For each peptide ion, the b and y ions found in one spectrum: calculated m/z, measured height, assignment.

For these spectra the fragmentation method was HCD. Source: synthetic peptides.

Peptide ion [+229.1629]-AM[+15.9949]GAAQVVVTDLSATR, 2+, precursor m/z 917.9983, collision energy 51
<peaks>
(175.119,100) y1+
(276.167,15) y2+
(301.207,81) b1+
(347.204,16) y3+
(434.236,16) y4+
(448.243,6) b2+
(505.264,12) b3+
(547.320,87) y5+
(576.301,19) b4+
(647.338,14) b5+
(662.347,13) y6+
(763.394,3) y7+
(775.397,19) b6+
(862.463,3) y8+
(874.465,4) b7+
(961.531,3) y9+
(1060.600,1) y10+
(1387.754,2) y14+
</peaks>

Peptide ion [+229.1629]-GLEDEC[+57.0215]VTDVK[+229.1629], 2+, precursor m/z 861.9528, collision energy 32
<peaks>
(287.192,15) b1+
(376.276,43) y1+
(400.276,15) b2+
(475.344,100) y2+
(529.318,21) b3+
(590.371,15) y3+
(644.345,60) b4+
(691.419,23) y4+
(773.388,20) b5+
(790.487,9) y5+
(933.419,25) b6+
(950.518,12) y6+
(1032.487,16) b7+
(1079.560,22) y7+
(1133.535,8) b8+
(1194.587,10) y8+
(1248.562,68) b9+
(1323.630,7) y9+
(1347.630,13) b10+
(1436.714,3) y10+
</peaks>

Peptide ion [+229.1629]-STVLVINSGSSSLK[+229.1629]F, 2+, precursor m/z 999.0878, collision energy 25
<peaks>
(630.402,50) b4+
(729.471,100) b5+
(842.555,50) b6+
(916.548,100) b14++
(1155.621,50) y9+
(1268.705,50) y10+
</peaks>

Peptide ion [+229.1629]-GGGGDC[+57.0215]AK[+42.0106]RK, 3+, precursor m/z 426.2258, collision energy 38
<peaks>
(147.113,17) y1+
(237.163,6) y3++
(272.682,8) y4++
(303.214,13) y2+
(344.213,9) b2+
(352.697,16) y5++
(401.235,34) b3+
(458.256,69) b4+
(473.319,42) y3+
(495.743,8) y9++
(544.357,46) y4+
(573.283,100) b5+
(704.387,17) y5+
(733.314,7) b6+
</peaks>